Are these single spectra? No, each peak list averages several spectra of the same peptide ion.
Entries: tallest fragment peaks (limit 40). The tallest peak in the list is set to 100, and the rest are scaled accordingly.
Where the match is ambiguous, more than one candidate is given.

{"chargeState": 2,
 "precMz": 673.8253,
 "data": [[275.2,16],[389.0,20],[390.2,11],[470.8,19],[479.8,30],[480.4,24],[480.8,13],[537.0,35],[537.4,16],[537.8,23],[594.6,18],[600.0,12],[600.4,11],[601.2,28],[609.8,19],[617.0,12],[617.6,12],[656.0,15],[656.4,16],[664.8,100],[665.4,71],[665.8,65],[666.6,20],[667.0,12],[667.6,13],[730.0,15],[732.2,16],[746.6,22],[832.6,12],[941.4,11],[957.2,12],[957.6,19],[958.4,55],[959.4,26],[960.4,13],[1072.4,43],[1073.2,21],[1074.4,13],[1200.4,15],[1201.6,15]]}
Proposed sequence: SADDPDEKVDKK, 99%
Molecular formula: C55H91N15O24
Peak annotations:
664.8	p-H2O++
958.4	y8
1072.4	b10
479.8	y8++
601.2	b6
959.4	y8 isotope
746.6	y6
389.0	b4
957.6	b9
275.2	y2
537.4	y9++
1200.4	b11
617.6	y5
941.4	y8-NH3
600.4	y5-NH3

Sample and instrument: Derived from Danio rerio. The fragments were produced by CID. Fragment masses are of low resolution, good to about 0.5 m/z.